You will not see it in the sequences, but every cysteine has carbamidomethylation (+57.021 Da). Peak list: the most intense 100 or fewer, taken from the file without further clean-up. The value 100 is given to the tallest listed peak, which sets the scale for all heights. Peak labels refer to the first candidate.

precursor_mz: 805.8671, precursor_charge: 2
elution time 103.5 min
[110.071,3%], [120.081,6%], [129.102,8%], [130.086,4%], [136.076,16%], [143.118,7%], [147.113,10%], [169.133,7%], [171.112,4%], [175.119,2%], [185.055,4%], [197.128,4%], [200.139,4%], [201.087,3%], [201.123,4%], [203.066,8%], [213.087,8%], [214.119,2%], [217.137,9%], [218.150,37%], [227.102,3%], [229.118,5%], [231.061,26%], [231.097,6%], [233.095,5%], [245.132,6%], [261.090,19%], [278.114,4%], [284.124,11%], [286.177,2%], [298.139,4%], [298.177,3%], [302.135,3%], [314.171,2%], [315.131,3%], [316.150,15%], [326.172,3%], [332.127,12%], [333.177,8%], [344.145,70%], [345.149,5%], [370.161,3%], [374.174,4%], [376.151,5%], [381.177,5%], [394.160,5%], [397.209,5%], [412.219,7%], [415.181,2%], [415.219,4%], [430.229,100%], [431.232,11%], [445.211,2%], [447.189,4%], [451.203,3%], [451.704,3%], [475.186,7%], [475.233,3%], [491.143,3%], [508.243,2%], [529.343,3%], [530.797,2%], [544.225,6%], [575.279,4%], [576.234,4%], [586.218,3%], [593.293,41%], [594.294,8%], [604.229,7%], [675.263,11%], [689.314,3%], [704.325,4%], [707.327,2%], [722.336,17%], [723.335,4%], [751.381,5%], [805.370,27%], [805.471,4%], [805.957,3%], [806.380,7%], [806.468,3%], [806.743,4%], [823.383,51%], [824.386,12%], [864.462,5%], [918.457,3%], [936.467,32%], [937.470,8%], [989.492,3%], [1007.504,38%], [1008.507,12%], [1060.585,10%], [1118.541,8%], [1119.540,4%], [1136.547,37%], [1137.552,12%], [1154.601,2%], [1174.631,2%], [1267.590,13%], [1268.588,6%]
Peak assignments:
- 430.23: y4
- 344.15: b3
- 823.38: y7
- 593.29: y5
- 1007.50: y9
- 218.15: y2
- 1136.55: y10
- 936.47: y8
- 231.06: b2
- 261.09: internal ME
- 722.34: y6
- 136.08: immonium Y
- 316.15: a3
- 1267.59: y11
- 332.13: internal MEA
- 1137.55: y10 13C
- 1008.51: y9 13C
- 824.39: y7 13C
- 431.23: y4 13C
- 284.12: internal PDA
- 675.26: b6
- 147.11: y1
- 217.14: internal LM-CO
- 937.47: y8 13C
- 333.18: y3
- 213.09: internal PD
- 594.29: y5 13C
- 129.10: y1-H2O
- 203.07: a2
- 1118.54: y10-H2O
- 412.22: y4-H2O
- 604.23: b5
- 475.19: b4
- 1268.59: y11 13C
- 231.10: internal TE
- 245.13: internal LM
- 394.16: internal TEY
- 233.10: internal ME-CO
- 229.12: internal DL
- 345.15: b3 13C
- 376.15: internal YPD
- 447.19: a4
- 200.14: y2-H2O
- 575.28: y5-H2O
- 704.33: y6-H2O
- 374.17: internal LME
- 201.12: y2-NH3
- 130.09: y1-NH3
- 415.22: internal EALT
- 1119.54: y10-H2O 13C
- 576.23: a5
- 723.34: y6 13C
- 201.09: internal EA
- 989.49: y9-H2O
- 586.22: b5-H2O
- 918.46: y8-H2O
- 445.21: internal LMEA
- 286.18: internal ALT
- 314.17: internal EAL
Candidates, best first:
- DDLMEALTEYPDAK, probability 0.99
Modified residues: none
Elemental formula: C69H107N15O27S
Error: +0.9 ppm
Explained intensity: 82%
Protein match: Cyclic nucleotide-gated channel alpha-1 (CNGA1, Q00194)
Taxon: Bos taurus
Order not shown by the fragments: none

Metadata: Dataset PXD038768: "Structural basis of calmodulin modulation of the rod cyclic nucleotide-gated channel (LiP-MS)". Sample species: Bos taurus. Digestion of the proteins employed trypsin. MS/MS on Orbitrap Exploris 480, fragmentation by HCD.